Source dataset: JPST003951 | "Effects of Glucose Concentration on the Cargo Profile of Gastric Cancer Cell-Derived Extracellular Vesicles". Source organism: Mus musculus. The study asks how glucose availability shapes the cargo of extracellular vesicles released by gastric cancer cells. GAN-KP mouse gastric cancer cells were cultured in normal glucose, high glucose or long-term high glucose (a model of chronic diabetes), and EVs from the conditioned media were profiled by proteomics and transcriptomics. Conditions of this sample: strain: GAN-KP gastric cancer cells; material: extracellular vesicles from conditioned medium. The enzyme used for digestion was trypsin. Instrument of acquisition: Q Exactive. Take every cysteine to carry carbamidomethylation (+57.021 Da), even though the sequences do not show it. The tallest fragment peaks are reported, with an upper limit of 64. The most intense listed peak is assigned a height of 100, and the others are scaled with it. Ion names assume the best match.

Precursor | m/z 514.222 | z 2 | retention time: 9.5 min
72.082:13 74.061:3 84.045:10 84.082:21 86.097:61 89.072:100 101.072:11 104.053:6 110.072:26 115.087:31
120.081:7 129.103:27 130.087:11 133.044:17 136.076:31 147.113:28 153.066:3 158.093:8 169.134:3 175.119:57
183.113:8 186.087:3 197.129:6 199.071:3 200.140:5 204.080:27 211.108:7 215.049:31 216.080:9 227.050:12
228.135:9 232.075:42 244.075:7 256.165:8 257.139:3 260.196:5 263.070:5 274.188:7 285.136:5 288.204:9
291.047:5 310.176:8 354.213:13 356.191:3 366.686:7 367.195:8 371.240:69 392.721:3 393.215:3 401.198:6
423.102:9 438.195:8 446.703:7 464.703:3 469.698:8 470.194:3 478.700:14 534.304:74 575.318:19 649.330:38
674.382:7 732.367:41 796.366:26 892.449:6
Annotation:
175.119  y1
274.188  y2
371.240  y3
534.304  y4
649.330  y5
796.366  y6
478.700  y7^2
232.075  b2
158.093  y1-NH3
354.213  y3-NH3
732.367  y6-CH4SO
446.703  y7-CH4SO^2
469.698  y7-H2O^2
470.194  y7-NH3^2
204.080  a2
169.134  int(PV-CO)
197.129  int(PV)
263.070  int(M(ox)D)
423.102  int(CM(ox)D)
72.082  imm. V
104.053  imm. M
133.044  imm. C(cam)
136.076  imm. Y
Best candidate: ACM(ox)DYPVR, probability 99%
Modified residues: oxidation on M3
Molecular formula: C42H66N12O14S2
Intensity explained: 49%
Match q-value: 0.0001
Source protein: Pituitary tumor-transforming gene 1 protein-interacting protein (Pttg1ip, Q8R143)
Position in protein: 62-69